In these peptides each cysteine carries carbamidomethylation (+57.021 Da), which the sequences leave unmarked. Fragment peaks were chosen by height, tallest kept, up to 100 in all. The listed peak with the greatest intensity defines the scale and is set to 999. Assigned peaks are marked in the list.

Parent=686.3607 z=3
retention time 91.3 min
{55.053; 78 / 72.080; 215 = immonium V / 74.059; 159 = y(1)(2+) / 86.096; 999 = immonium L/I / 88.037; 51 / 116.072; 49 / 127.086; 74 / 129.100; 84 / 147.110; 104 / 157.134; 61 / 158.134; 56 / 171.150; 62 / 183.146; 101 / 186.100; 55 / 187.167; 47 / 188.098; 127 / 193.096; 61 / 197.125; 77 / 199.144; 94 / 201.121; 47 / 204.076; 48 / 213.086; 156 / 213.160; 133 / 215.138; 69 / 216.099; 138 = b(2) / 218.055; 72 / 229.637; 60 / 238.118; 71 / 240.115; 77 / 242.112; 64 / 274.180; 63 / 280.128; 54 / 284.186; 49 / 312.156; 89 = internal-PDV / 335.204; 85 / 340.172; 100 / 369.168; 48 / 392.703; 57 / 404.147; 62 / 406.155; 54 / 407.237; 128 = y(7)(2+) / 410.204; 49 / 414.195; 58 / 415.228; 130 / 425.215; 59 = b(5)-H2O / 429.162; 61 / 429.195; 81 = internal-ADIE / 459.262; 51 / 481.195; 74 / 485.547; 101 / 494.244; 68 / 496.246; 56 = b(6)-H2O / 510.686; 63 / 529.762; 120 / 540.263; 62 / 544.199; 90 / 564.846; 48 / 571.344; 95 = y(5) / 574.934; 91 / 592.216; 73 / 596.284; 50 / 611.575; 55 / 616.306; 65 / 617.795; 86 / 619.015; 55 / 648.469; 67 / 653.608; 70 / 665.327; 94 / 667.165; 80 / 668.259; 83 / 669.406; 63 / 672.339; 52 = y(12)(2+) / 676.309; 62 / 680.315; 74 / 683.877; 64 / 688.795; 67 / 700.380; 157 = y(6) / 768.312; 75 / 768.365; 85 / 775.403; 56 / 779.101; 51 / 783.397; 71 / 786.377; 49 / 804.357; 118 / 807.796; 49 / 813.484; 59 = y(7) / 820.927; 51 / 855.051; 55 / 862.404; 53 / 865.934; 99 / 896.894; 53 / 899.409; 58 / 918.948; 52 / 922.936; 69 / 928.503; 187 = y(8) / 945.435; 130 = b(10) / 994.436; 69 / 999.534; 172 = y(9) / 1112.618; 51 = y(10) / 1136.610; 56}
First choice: NTAGVAVTCAIADIEPDVIK (fairly high, 90%)
Modifications: only the fixed ones
Mass error: +4.5 ppm
Intensity explained: 32%
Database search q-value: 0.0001
From protein: 2-oxoglutarate synthase subunit KorA (porA, I3R4C1)
Taxon: Haloferax mediterranei
Observed mass: 2056.060 Da

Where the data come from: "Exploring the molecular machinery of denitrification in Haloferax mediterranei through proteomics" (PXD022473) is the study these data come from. The sample material stems from Haloferax mediterranei ATCC 33500. Experimental condition: strain: R-4 (ATCC 33500); material: membrane fraction (detergent micelles); genotype: wild type; treatment: anaerobic with 50 mM nitrate (denitrifying); time: 6 days anaerobic incubation; medium: 20% salt water with 0.5% yeast extract; extract: Triton X-100 solubilised membrane proteins; method: reversed-phase peptide LC, positive ESI QTOF, Auto MS/MS. The protease here was trypsin. Fragmentation technique: CID.